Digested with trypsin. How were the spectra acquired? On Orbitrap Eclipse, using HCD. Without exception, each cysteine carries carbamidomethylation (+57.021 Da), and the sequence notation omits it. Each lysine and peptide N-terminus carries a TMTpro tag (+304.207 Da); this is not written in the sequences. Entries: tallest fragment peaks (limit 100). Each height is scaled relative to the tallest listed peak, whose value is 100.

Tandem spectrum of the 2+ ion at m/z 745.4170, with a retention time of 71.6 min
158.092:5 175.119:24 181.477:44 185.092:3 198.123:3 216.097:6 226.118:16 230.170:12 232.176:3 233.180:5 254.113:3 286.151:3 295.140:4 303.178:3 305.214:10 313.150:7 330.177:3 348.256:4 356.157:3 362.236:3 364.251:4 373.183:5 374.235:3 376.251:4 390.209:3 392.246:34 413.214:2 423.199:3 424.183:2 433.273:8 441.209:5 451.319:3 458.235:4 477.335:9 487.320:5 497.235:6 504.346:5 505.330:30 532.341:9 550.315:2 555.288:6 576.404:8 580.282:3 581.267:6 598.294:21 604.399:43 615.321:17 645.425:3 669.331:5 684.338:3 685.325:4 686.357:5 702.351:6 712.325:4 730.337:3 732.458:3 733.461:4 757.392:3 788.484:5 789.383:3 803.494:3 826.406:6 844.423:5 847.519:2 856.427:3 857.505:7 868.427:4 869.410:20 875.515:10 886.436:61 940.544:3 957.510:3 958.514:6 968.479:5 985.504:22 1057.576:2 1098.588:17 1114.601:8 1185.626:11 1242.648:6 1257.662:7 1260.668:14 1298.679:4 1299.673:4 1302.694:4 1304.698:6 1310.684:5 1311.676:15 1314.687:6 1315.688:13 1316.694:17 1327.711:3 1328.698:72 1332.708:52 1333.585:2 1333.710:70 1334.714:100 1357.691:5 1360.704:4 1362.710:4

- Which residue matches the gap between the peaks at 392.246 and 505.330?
  Difference 113.084, in line with leucine or isoleucine (L/I) (residue mass 113.084).

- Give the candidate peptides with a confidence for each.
  SIVPSSPQSQR (99%)

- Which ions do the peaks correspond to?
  {"175.119": "y1", "303.178": "y2", "390.209": "y3", "615.321": "y5", "702.351": "y6", "789.383": "y7", "886.436": "y8", "985.504": "y9", "1098.588": "y10", "392.246": "b1", "505.330": "b2", "604.399": "b3", "788.484": "b5", "875.515": "b6", "158.092": "y1-NH3", "286.151": "y2-NH3", "373.183": "y3-NH3", "598.294": "y5-NH3", "684.338": "y6-H2O", "685.325": "y6-NH3", "868.427": "y8-H2O", "869.410": "y8-NH3", "968.479": "y9-NH3", "487.320": "b2-H2O", "857.505": "b6-H2O", "1298.679": "b10-NH3", "364.251": "a1", "477.335": "a2", "576.404": "a3", "847.519": "a6", "295.140": "internal-SPQ-H2O", "313.150": "internal-SPQ", "441.209": "internal-PQSQ", "497.235": "internal-PSSPQ", "305.214": "whole tag", "1299.673": "b10-NH3 iso1"}

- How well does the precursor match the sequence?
  A theoretical m/z of 745.4183 puts the error at -1.8 ppm.

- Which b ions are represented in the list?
  b1, b2, b3, b5 and b6.